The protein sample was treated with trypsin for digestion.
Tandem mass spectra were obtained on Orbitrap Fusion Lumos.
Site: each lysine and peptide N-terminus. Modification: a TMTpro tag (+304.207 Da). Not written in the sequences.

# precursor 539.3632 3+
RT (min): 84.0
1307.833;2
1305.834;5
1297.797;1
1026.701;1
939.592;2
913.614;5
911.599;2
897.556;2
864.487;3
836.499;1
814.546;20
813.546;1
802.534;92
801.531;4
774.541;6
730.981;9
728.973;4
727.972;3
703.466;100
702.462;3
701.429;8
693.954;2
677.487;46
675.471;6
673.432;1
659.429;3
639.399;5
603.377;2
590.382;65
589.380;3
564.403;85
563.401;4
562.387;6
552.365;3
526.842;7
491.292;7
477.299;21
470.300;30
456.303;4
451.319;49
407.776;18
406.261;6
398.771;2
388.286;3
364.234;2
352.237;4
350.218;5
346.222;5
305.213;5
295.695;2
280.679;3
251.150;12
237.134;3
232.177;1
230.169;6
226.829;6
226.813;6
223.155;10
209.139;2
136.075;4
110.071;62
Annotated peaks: 451.319 = y1+ +K | 564.403 = y2+ +L | 677.487 = y3+ +L | 814.546 = y4+ +H | 407.776 = y4++ | 913.614 = y5+ +V | 1026.701 = y6+ +L | 406.261 = b1+ +T | 477.299 = b2+ +A | 590.382 = b3+ +L | 703.466 = b4+ +L | 802.534 = b5+ +V | 939.592 = b6+ +H | 470.300 = b6++ | 526.842 = b7++ +L | 562.387 = a3+ | 675.471 = a4+ | 774.541 = a5+ | 911.599 = a6+ | 209.139 = int(VH-CO) | 223.155 = int(HL-CO) | 237.134 = int(VH) | 251.150 = int(HL) | 350.218 = int(LVH) | 364.234 = int(HLL) | 110.071 = imm H | 305.213 = tag ion
First choice: TALLVHLLK [0.99]
Calculated monoisotopic mass: 1615.0682 Da
Mass error: -0.3 ppm
Intensity explained: 84%
Cleavages seen: 8 of 8
Precursor neutral mass: 1615.068 Da